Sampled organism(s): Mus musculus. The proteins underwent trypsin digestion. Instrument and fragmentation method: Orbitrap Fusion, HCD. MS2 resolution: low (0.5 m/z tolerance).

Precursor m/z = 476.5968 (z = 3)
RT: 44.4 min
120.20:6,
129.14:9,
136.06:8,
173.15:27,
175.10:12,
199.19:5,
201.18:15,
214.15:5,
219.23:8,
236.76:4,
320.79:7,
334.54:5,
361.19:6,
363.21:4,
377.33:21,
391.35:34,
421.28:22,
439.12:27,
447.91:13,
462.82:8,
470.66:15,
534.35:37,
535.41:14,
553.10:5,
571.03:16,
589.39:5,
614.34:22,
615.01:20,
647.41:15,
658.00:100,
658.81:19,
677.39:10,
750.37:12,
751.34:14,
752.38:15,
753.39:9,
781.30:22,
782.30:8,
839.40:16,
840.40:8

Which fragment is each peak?
imm F = 120.20, a2 = 173.15, y1 = 175.10, b2 = 201.18, b7(2+) = 391.35, y3 = 421.28, b8(2+) = 447.91, p-18(3+) = 470.66, y4 = 534.35, y9(2+) = 571.03, y10(2+) = 614.34, y5 = 647.41, y11(2+) = 658.00, b7 = 781.30, b7 isotope = 782.30

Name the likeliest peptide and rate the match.
* [+42.0106]-ASSAREHLLFVR [very high, 99%]

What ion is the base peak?
You are looking at y11(2+) at m/z 658.00, which corresponds to the last 11 residues (SSAREHLLFVR), charge 2+.